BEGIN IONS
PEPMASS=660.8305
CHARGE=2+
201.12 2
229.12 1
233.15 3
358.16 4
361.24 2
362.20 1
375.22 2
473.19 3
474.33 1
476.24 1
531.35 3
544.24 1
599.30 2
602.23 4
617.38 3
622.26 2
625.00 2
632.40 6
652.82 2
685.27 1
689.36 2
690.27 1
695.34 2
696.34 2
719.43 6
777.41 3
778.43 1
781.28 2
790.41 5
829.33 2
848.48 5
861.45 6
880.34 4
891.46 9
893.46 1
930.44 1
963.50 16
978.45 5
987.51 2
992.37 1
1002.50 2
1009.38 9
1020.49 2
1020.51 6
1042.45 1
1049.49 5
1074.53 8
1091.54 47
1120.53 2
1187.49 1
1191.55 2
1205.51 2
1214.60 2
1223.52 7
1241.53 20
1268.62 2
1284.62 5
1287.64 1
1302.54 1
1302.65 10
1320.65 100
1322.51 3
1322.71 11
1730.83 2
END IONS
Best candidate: DIEDESTGLK[hydroxyisobutyryl]K (moderate); else DIEDESTGLKK[hydroxyisobutyryl] (very low)
Localization is not certain.
Measured neutral mass: 1319.646 Da
Identified fragments for the first candidate:
- 361.24: y2
- 474.33: y3
- 531.35: y4
- 632.40: y5
- 719.43: y6
- 848.48: y7
- 963.50: y8
- 229.12: b2
- 358.16: b3
- 473.19: b4
- 602.23: b5
- 1074.53: y9-H2O
- 829.33: b8-H2O
- 201.12: a2
- 1320.65: precursor

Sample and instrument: Source organism: Mus musculus. Sample details: material: kidney. The digestion used trypsin. Which instrument? timsTOF Pro. The peak lists were processed by MaxQuant, which moves fragments of known charge to their 1+ m/z.